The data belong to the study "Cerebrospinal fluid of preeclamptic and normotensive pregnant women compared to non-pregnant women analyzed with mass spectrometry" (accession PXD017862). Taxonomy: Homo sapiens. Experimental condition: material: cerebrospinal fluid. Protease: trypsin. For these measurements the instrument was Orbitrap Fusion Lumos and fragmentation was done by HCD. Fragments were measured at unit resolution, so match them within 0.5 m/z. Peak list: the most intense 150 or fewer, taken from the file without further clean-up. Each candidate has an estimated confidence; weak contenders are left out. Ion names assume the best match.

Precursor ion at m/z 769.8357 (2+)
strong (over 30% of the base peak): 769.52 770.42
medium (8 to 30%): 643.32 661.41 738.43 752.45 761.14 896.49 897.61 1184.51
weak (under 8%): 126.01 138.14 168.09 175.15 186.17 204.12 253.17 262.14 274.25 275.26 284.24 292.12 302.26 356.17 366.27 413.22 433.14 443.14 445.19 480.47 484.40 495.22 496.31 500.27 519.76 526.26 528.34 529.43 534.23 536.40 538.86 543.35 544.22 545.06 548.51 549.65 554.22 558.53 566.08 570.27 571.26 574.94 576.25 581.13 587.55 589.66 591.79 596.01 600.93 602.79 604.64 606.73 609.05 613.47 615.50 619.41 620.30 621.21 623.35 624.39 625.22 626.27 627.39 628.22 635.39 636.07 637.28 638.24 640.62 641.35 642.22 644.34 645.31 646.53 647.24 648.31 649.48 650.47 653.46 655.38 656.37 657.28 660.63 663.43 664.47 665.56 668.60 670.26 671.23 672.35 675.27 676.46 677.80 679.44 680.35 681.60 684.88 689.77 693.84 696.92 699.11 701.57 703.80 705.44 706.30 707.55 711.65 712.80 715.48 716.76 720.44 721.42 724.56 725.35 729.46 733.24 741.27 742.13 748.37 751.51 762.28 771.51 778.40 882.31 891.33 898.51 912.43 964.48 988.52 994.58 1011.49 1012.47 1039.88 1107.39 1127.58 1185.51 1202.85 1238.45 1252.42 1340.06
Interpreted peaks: y1 at 175.15, y2 at 262.14, a5 at 500.27, y10(2+) at 574.94, b6-H2O at 625.22, y5 at 627.39, y5 13C at 628.22, b6 at 643.32, b6 13C at 644.34, y13(2+) at 720.44, precursor-H2O(2+) at 761.14, y8 at 896.49, y8 13C at 897.61, b9 at 912.43
Match: VTSCHDPGDVEHSR
Assignment confidence: confident
Competing matches: none
Modifications: none | Formula: C61H95N21O24S | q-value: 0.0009